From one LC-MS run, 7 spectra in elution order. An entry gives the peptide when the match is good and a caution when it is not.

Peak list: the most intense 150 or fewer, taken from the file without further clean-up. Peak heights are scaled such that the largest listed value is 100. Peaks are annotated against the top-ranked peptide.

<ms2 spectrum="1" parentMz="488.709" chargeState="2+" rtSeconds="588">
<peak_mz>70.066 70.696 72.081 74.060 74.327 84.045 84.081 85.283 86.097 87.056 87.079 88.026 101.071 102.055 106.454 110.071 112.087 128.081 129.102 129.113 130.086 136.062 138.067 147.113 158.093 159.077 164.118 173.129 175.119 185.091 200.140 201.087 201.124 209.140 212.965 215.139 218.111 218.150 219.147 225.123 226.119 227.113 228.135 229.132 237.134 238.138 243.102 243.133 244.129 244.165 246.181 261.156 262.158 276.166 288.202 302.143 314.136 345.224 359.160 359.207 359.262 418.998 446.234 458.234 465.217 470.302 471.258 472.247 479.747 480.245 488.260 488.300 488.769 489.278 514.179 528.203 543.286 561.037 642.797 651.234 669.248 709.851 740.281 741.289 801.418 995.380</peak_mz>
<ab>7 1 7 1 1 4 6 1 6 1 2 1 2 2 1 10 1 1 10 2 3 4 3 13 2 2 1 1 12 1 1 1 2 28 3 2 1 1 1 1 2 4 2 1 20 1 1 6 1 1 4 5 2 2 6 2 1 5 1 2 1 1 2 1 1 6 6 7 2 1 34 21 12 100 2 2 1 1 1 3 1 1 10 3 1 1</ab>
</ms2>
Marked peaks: 227.113 [y2 +HA], 528.203 [y5 +GED], 740.281 [y7 +PD], 237.134 [b2 +HV], 209.140 [a2], 514.179 [internal PDGED], 651.234 [internal PDGEDH], 70.066 [imm. P], 72.081 [imm. V], 84.045 [imm. E-H2O], 102.055 [imm. E], 110.071 [imm. H], 238.138 [b2+i], 741.289 [y7+i]
Suggested sequence: HVPDGEDHA, probability 85%; alternatively another sequence or form, probability 15%
Calculated mass: 975.4046 Da | Neutral mass: 975.403 Da

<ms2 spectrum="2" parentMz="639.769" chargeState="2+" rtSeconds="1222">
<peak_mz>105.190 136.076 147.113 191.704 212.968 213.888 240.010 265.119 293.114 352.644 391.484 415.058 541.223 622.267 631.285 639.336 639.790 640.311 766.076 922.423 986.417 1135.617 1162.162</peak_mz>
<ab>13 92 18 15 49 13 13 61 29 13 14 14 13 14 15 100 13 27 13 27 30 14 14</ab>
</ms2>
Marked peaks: 147.113 [y1 +K], 986.417 [y9], 293.114 [b2 +YE], 922.423 [y9-CH4SO], 265.119 [a2], 136.076 [imm. Y]
Suggested sequence: YEGSFM[Oxidation]QGSEK, probability 60%; alternatively another sequence or form, probability 40%
Neutral mass: 1277.523 Da

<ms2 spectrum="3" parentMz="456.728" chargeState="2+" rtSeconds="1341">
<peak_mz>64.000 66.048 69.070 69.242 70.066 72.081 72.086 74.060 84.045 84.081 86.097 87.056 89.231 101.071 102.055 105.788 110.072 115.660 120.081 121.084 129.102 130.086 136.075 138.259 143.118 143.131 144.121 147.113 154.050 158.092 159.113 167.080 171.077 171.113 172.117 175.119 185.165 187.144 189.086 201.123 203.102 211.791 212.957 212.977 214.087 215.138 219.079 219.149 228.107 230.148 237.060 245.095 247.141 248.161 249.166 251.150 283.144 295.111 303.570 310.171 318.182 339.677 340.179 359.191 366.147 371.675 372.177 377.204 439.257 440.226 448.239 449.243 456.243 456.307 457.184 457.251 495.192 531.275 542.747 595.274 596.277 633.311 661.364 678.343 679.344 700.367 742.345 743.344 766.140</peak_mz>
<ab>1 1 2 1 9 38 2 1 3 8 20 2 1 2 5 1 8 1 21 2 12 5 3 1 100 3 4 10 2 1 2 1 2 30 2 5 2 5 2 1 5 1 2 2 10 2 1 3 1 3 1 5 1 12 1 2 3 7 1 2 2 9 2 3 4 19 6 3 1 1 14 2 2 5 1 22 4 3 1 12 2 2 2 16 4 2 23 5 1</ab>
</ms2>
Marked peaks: 147.113 [y1 +K], 248.161 [y2 +T], 377.204 [y3 +E], 448.239 [y4 +A], 595.274 [y5 +M[Oxidation]], 742.345 [y6 +F], 371.675 [y6(2+)], 171.113 [b2 +AV], 318.182 [b3 +F], 129.102 [y1-H2O], 130.086 [y1-NH3], 230.148 [y2-H2O], 359.191 [y3-H2O], 531.275 [y5-CH4SO], 678.343 [y6-CH4SO], 339.677 [y6-CH4SO(2+)], 143.118 [a2], 219.079 [internal M[Oxidation]A], 295.111 [internal FM[Oxidation]], 366.147 [internal FM[Oxidation]A], 495.192 [internal FM[Oxidation]AE], 72.081 [imm. V], 74.060 [imm. T], 84.045 [imm. E-H2O], 84.081 [imm. K-NH3], 102.055 [imm. E], 120.081 [imm. F], 121.084 [imm. F+i], 144.121 [a2+i], 172.117 [b2+i], 249.166 [y2+i], 340.179 [y6-CH4SO(2+)+i], 372.177 [y6(2+)+i], 449.243 [y4+i], 596.277 [y5+i], 679.344 [y6-CH4SO+i], 743.344 [y6+i]
Suggested sequence: AVFM[Oxidation]AETK, probability 99%
Calculated mass: 911.4423 Da | Neutral mass: 911.441 Da

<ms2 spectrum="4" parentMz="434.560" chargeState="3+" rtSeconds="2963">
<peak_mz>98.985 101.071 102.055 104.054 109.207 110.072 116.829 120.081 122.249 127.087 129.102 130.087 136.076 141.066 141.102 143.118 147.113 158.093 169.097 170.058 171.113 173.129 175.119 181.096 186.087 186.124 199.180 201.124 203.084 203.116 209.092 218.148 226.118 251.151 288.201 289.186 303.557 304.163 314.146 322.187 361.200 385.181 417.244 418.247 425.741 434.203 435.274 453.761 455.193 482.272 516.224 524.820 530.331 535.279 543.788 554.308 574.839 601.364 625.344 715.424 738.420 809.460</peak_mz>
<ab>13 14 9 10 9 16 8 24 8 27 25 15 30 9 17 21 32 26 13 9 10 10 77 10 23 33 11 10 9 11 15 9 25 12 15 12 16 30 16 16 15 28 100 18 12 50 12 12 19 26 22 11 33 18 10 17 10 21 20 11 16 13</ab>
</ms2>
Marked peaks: 175.119 [y1 +R], 304.163 [y2 +E], 417.244 [y3 +L], 530.331 [y4 +L], 601.364 [y5 +A], 186.087 [b2 +NA], 314.146 [b3 +Q], 385.181 [b4 +A], 516.224 [b5 +M], 158.093 [a2], 101.071 [imm. Q], 102.055 [imm. E], 104.054 [imm. M], 418.247 [y3+i]
Suggested sequence: NAQAMANALLER, probability 99%
Calculated mass: 1300.6558 Da | Neutral mass: 1300.658 Da
Likely also present: EPLGPALAHELR, charge 3, m/z 434.91; its peaks: 288.201 [y2], 554.308 [y4], 625.344 [y5], 738.420 [y6], 809.460 [y7]

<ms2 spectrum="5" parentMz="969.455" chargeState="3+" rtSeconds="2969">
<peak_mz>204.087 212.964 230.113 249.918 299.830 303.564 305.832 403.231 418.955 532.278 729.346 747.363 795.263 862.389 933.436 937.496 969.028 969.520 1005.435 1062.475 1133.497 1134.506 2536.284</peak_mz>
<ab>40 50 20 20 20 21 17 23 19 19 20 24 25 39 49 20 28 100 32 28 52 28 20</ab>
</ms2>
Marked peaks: 403.231 [y4], 532.278 [y5 +E], 747.363 [y7 +SQ], 862.389 [y8 +D], 933.436 [y9 +A], 1062.475 [y10 +E], 1133.497 [y11 +A], 1005.435 [b10], 729.346 [y7-H2O], 230.113 [internal QT], 1134.506 [y11+i]
Suggested sequence: LGSTEETATDVQTQAQLAEADSQEAGQK, probability 90%
Calculated mass: 2905.3425 Da | Neutral mass: 2905.343 Da

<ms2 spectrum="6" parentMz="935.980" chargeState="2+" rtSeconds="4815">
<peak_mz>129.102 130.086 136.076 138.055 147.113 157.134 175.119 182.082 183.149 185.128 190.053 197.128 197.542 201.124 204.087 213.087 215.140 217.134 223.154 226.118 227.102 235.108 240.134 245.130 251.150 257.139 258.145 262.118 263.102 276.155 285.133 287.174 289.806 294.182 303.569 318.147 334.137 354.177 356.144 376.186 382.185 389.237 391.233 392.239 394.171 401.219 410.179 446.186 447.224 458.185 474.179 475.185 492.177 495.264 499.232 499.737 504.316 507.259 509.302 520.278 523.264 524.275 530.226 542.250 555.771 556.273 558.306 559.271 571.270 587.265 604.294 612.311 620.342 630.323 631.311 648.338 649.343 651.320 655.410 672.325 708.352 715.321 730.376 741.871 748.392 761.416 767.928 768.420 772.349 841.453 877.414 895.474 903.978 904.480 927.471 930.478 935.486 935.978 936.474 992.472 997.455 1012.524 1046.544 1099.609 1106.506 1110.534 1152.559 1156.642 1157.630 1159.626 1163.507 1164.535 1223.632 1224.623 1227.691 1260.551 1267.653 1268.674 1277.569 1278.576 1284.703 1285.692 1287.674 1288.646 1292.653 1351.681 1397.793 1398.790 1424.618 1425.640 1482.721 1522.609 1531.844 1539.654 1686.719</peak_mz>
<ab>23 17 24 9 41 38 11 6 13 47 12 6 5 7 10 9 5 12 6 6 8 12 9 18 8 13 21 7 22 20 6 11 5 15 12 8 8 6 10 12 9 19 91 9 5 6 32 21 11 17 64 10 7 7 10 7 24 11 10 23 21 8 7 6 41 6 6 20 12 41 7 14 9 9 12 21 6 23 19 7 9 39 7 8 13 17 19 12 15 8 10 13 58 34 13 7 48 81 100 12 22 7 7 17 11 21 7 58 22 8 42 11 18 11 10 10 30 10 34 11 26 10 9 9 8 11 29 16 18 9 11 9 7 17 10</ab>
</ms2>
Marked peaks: 147.113 [y1 +K], 276.155 [y2 +E], 389.237 [y3 +L], 520.278 [y4 +M], 648.338 [y5 +Q], 761.416 [y6 +L], 1099.609 [y9 +PQL], 1156.642 [y10 +G], 1284.703 [y11 +Q], 1397.793 [y12 +L], 767.928 [y13(2+) +H], 841.453 [y14(2+) +F], 190.053 [b1 +[Acetyl]-M[Oxidation]], 474.179 [b3 +FH], 587.265 [b4 +L], 715.321 [b5 +Q], 772.349 [b6 +G], 997.455 [b8 +PQ], 499.232 [b8(2+)], 1110.534 [b9 +L], 555.771 [b9(2+)], 1223.632 [b10 +L], 612.311 [b10(2+)], 1351.681 [b11 +Q], 1482.721 [b12 +M], 741.871 [b12(2+)], 129.102 [y1-H2O], 130.086 [y1-NH3], 258.145 [y2-H2O], 630.323 [y5-H2O], 631.311 [y5-NH3], 1267.653 [y11-NH3], 410.179 [b3-CH4SO], 523.264 [b4-CH4SO], 651.320 [b5-CH4SO], 1046.544 [b9-CH4SO], 1159.626 [b10-CH4SO], 1287.674 [b11-CH4SO], 446.186 [a3], 559.271 [a4], 903.978 [precursor-CH4SO(2+)], 927.471 [precursor-NH3(2+)], 935.978 [precursor(2+)], 223.154 [internal HL-CO], 226.118 [internal PQ], 245.130 [internal ML], 251.150 [internal HL], 257.139 [internal FH-CO], 285.133 [internal FH], 475.185 [b3+i], 499.737 [b8(2+)+i], 556.273 [b9(2+)+i], 649.343 [y5+i], 904.480 [precursor-CH4SO(2+)+i], 936.474 [precursor(2+)+i], 1398.790 [y12+i]
Suggested sequence: [Acetyl]-M[Oxidation]FHLQGPQLLQMLEK, probability 99%
Calculated mass: 1869.9481 Da | Neutral mass: 1869.945 Da
Likely also present: ALFDFNGNDEEDLPFK, charge 2, m/z 935.93; its peaks: 185.128 [b2], 294.182 [y2], 391.233 [y3], 447.224 [b4], 504.316 [y4], 748.392 [y6], 1277.569 [y11], 1539.654 [y13], 1686.719 [y14]

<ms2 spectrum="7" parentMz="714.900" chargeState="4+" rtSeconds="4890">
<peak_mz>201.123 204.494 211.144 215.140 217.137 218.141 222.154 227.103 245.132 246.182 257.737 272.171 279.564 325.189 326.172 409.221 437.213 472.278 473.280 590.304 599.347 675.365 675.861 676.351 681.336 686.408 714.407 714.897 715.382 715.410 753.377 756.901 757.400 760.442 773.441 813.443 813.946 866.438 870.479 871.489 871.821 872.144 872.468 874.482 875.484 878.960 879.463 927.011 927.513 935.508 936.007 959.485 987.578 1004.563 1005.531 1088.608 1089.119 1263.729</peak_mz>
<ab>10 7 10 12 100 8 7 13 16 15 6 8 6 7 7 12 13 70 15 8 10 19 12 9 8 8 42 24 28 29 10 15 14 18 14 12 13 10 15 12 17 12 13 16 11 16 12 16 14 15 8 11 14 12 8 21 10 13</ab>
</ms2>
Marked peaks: 246.182 [y2 +VK], 472.278 [y4 +PE], 686.408 [y6 +TI], 773.441 [y7 +S], 874.482 [y8 +T], 987.578 [y9 +I], 1263.729 [y11 +YI], 927.011 [y16(2+)], 245.132 [b2 +MI], 681.336 [b6], 1004.563 [b9 +PLI], 878.960 [b15(2+)], 935.508 [b16(2+) +I], 217.137 [a2], 714.897 [precursor(4+)], 211.144 [internal PL], 215.140 [internal IT], 227.103 [internal PE], 325.189 [internal PVQ], 326.172 [internal PEV], 437.213 [internal GLEH], 590.304 [internal PVQHQ], 218.141 [a2+i], 473.280 [y4+i], 875.484 [y8+i], 879.463 [b15(2+)+i], 927.513 [y16(2+)+i], 936.007 [b16(2+)+i]
Suggested sequence: MIGLEHPLIPVQHQYIITSTIPEVK, probability 90%
Calculated mass: 2855.5619 Da | Neutral mass: 2855.571 Da

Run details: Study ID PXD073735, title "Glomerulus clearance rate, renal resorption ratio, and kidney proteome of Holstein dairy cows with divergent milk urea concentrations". The biological source of the sample is Bos taurus. Experimental condition: strain: German Holstein; material: kidney cortex and medulla; medium: total mixed ration, 15% crude protein. Peptides were generated by digestion with trypsin. Spectra from Q Exactive HF.